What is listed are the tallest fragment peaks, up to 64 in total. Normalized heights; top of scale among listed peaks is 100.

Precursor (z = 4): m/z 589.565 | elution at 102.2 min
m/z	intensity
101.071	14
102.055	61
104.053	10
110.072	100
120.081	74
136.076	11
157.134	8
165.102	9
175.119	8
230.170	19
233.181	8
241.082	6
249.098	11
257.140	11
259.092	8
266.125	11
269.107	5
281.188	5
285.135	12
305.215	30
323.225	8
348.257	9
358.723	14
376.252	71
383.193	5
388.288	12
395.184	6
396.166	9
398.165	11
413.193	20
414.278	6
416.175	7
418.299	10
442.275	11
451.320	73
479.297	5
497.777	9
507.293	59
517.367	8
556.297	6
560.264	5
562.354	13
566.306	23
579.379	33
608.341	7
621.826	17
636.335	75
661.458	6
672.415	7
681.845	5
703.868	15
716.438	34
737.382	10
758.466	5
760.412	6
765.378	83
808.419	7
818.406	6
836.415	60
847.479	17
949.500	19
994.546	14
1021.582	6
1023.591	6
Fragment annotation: 451.32 = y1 +K[TMTpro], 579.38 = y2 +Q, 716.44 = y3 +H, 358.72 = y3²⁺, 847.48 = y4 +M, 994.55 = y5 +F, 497.78 = y5²⁺, 566.31 = y6²⁺ +H, 703.87 = y8²⁺ +FQ, 760.41 = y9²⁺ +L, 376.25 = b1 +[TMTpro]-A, 507.29 = b2 +M, 636.34 = b3 +E, 765.38 = b4 +E, 836.42 = b5 +A, 949.50 = b6 +L, 562.35 = y2-NH3, 621.83 = y7-NH3²⁺, 818.41 = b5-H2O, 348.26 = a1, 479.30 = a2, 608.34 = a3, 737.38 = a4, 808.42 = a5, 241.08 = int(EE-H2O), 257.14 = int(HF-CO), 259.09 = int(EE), 266.13 = int(QH), 269.11 = int(MH), 285.14 = int(HF), 413.19 = int(FQH), 416.18 = int(HFM), 560.26 = int(FQHF), 101.07 = imm Q, 102.06 = imm E, 104.05 = imm M, 110.07 = imm H, 120.08 = imm F, 305.22 = cleaved tag
Ranking:
* [TMTpro]-AMEEALFQHFMHQK[TMTpro] [secure]
Formula: C94[13C]14H165N23[15N]4O27S2
Calculated mass: 2354.2161 Da
Explained intensity: 84%
Bond coverage: 12 of 13
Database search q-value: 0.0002
Source protein: Sp110 nuclear body protein (SP110, Q9HB58)
Precursor neutral mass: 2354.231 Da

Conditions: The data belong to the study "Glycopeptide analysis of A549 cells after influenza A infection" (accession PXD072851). Sample conditions: organism: Homo sapiens; influenza A virus; strain: A549; material: cells; fraction: F14. Proteolysis: trypsin. Fragmentation mode: HCD.